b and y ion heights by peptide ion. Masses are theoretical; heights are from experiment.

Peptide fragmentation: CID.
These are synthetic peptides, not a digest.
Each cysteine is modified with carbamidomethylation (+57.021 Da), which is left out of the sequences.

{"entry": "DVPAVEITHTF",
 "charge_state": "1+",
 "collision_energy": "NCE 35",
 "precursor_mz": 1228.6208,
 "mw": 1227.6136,
 "ions": [[404.193, 4, "y3"], [482.261, 3, "b5"], [505.241, 9, "y4"], [611.304, 10, "b6"], [618.325, 8, "y5"], [724.388, 8, "b7"], [747.367, 8, "y6"], [825.435, 17, "b8"], [846.436, 7, "y7"], [917.473, 3, "y8"], [962.494, 35, "b9"], [1014.525, 59, "y9"], [1063.542, 100, "b10"], [1113.594, 34, "y10"]]}

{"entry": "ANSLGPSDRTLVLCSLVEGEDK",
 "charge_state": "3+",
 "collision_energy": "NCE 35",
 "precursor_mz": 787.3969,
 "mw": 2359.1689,
 "ions": [[262.140, 3, "y2"], [273.119, 2, "b3"], [386.203, 2, "b4"], [391.182, 2, "y3"], [395.203, 2, "y7^2+"], [438.719, 2, "y8^2+"], [443.225, 3, "b5"], [448.204, 14, "y4"], [500.246, 3, "b10^2+"], [518.734, 7, "y9^2+"], [540.278, 2, "b6"], [556.788, 7, "b11^2+"], [575.276, 14, "y10^2+"], [577.246, 18, "y5"], [606.323, 15, "b12^2+"], [624.811, 6, "y11^2+"], [627.310, 2, "b7"], [662.865, 20, "b13^2+"], [676.315, 29, "y6"], [681.353, 4, "y12^2+"], [731.877, 9, "y13^2+"], [742.337, 18, "b8"], [809.927, 4, "y14^2+"], [842.938, 14, "b16^2+"], [867.441, 6, "y15^2+"], [876.431, 20, "y8"], [892.472, 28, "b17^2+"], [898.438, 3, "b9"], [910.957, 3, "y16^2+"], [956.993, 36, "b18^2+"], [959.483, 57, "y17^2+"], [985.504, 10, "b19^2+"], [987.994, 100, "y18^2+"], [999.485, 4, "b10"], [1036.462, 33, "y9"], [1044.536, 29, "y19^2+"], [1050.026, 12, "b20^2+"], [1088.052, 34, "y20^2+"], [1107.539, 6, "b21^2+"], [1112.569, 5, "b11"], [1145.073, 3, "y21^2+"], [1149.546, 17, "y10"], [1211.638, 9, "b12"], [1248.614, 7, "y11"], [1324.722, 4, "b13"]]}

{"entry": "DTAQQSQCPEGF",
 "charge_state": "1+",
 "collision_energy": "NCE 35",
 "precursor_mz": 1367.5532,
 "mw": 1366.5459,
 "ions": [[449.203, 7, "y4"], [544.236, 2, "b5"], [609.234, 29, "y5"], [631.268, 4, "b6"], [737.292, 10, "y6"], [759.327, 10, "b7"], [824.324, 19, "y7"], [919.357, 100, "b8"], [952.383, 17, "y8"], [1016.410, 1, "b9"], [1080.442, 10, "y9"], [1145.453, 32, "b10"], [1151.479, 9, "y10"], [1202.474, 23, "b11"], [1252.526, 3, "y11"]]}

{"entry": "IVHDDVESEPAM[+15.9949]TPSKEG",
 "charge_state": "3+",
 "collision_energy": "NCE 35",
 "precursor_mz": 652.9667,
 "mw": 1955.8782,
 "ions": [[205.082, 2, "y2"], [309.658, 1, "y6^2+"], [333.177, 2, "y3"], [383.176, 2, "y7^2+"], [404.695, 2, "b7^2+"], [420.209, 4, "y4"], [448.211, 3, "b8^2+"], [467.221, 100, "y9^2+"], [512.733, 29, "b9^2+"], [517.262, 25, "y5"], [531.742, 3, "y10^2+"], [561.259, 6, "b10^2+"], [575.258, 8, "y11^2+"], [580.273, 1, "b5"], [596.778, 10, "b11^2+"], [618.309, 15, "y6"], [639.780, 2, "y12^2+"], [670.295, 11, "b12^2+"], [679.341, 5, "b6"], [720.819, 31, "b13^2+"], [765.345, 7, "y7"], [769.346, 2, "b14^2+"], [804.341, 3, "y15^2+"], [808.384, 16, "b7"], [812.862, 9, "b15^2+"], [836.382, 3, "y8"], [876.909, 64, "b16^2+"], [895.416, 7, "b8"], [933.435, 41, "y9"], [941.430, 10, "b17^2+"], [1024.458, 53, "b9"], [1062.477, 1, "y10"], [1149.509, 1, "y11"], [1192.548, 3, "b11"], [1339.583, 1, "b12"], [1440.631, 1, "b13"]]}

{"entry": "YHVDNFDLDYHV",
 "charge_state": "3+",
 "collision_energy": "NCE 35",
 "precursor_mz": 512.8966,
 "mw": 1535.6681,
 "ions": [[255.145, 4, "y2"], [258.116, 2, "b4^2+"], [301.130, 6, "b2"], [315.138, 2, "b5^2+"], [323.663, 20, "y5^2+"], [381.177, 18, "y6^2+"], [388.672, 12, "b6^2+"], [400.198, 12, "b3"], [418.208, 28, "y3"], [446.185, 100, "b7^2+"], [454.711, 52, "y7^2+"], [502.727, 48, "b8^2+"], [533.235, 64, "y4"], [560.241, 18, "b9^2+"], [569.246, 4, "y9^2+"], [629.268, 18, "b5"], [646.320, 58, "y5"], [710.302, 10, "b11^2+"], [761.346, 30, "y6"], [776.336, 8, "b6"], [891.363, 14, "b7"], [908.415, 4, "y7"]]}